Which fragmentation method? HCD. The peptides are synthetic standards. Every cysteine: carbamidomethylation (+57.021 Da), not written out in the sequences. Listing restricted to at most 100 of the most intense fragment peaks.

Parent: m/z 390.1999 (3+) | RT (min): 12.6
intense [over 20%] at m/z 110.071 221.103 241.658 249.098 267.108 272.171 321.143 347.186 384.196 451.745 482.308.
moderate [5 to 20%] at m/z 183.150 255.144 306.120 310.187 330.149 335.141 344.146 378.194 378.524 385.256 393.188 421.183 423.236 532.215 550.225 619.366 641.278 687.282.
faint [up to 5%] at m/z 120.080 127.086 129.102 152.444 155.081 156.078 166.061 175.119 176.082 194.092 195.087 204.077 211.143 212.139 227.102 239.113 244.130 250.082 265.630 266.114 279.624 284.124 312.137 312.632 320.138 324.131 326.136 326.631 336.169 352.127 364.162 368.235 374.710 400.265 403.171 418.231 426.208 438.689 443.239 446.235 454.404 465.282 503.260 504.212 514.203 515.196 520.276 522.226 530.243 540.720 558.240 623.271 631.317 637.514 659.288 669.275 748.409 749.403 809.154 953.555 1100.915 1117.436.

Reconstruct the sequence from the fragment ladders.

The 3+ precursor at m/z 390.1999 corresponds to a neutral mass of 1167.578 Da.

Starting from water plus a proton (19.018), the y series reads from the C-terminus:
y1 175.119: +156.101 = R
y2 272.171: +97.052 = P
y3 385.256: +113.085 = L/I
y4 482.308: +97.052 = P
y5 619.366: +137.058 = H
y6 748.409: +129.043 = E
From: last y ion; to: whole peptide (MH+); difference: 420.18 = a stretch that the mass alone does not identify

b fragments, read from the N-terminus, starting with one proton (1.007):
b2 267.108: +266.101 = a gap consistent with E + H
b3 324.131: +57.023 = G
b4 421.183: +97.052 = P
b5 550.225: +129.042 = E
b6 687.282: +137.057 = H

The steps fix <266.101>GPEHPLPR, where a mass stands for residues that they leave open. Leu and Ile weigh the same, so both are written L.

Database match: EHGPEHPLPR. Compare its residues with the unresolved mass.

The gap of 266.101 is EH, calculated 266.102.
Peptide mass: 1167.579 Da (calculated).

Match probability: 99%
Peak annotations:
y4 482.308
precursor-H2O(3+) 384.196
y8(2+) 451.745
y4(2+) 241.658
Imm-H 110.071
y2 272.171
b2-H2O 249.098
y9(3+) 347.186
b2 267.108
b5-H2O 532.215
y5(2+) 310.187
b6-H2O(2+) 335.141
internal-PL-CO 183.150
y3 385.256
b4 421.183
y7(2+) 423.236
b5 550.225
a4 393.188
y2-NH3 255.144
b3-H2O 306.120
y5 619.366
b6(2+) 344.146
b6 687.282
b6-H2O 669.275
y1 175.119
internal-PL 211.143
y9(2+) 520.276
y6 748.409
a2 239.113
internal-GPE 284.124
internal-GP 155.081
b4-H2O 403.171
internal-PEH 364.162
b3 324.131
a6 659.288
internal-GP-CO 127.086
internal-PE 227.102
internal-HG 195.087
a5 522.226
y6(2+) 374.710
internal-GPE-H2O 266.114
y4-NH3 465.282